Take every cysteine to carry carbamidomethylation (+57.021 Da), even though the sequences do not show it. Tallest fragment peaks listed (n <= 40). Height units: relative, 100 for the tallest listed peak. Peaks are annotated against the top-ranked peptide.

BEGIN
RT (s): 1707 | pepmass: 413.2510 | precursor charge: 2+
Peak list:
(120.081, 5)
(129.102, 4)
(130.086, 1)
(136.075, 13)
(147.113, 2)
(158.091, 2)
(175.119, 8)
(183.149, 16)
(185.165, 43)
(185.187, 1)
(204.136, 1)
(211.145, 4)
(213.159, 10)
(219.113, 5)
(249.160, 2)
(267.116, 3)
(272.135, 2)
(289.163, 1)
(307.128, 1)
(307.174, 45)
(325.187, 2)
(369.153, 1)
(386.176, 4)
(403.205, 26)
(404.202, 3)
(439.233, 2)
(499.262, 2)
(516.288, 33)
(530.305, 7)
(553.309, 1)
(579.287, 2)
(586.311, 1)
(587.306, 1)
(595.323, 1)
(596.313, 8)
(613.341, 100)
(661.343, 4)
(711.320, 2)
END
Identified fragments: 158.09 = y1-NH3 | 175.12 = y1 | 183.15 = internal PL-CO | 185.17 = a2 | 211.15 = internal PL | 213.16 = b2 | 272.14 = y2-NH3 | 289.16 = y2 | 307.17 = y5^2 | 325.19 = internal PLN | 386.18 = y3-NH3 | 403.21 = y3 | 439.23 = internal PLNN | 499.26 = y4-NH3 | 516.29 = y4 | 596.31 = y5-NH3 | 613.34 = y5
Best hit: IVPLNNR
Match confidence: secure
PTMs: none | Formula: C36H64N12O10 | Precursor mass error: +0.7 ppm | Matched intensity: 83% | Protein: Immunoglobulin J chain (JCHAIN, P01591) | Position in protein: 63-69 | Organism: Homo sapiens | Precursor neutral mass: 824.487 Da

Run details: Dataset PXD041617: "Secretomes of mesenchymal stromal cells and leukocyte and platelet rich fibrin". Sampled organism(s): Homo sapiens. The sample: material: L-PRF conditioned medium; extract: conditioned medium, 3 kDa ultrafiltration. Enzyme used for proteolysis: trypsin. The instrument was LTQ Orbitrap Elite, and the fragmentation method was HCD.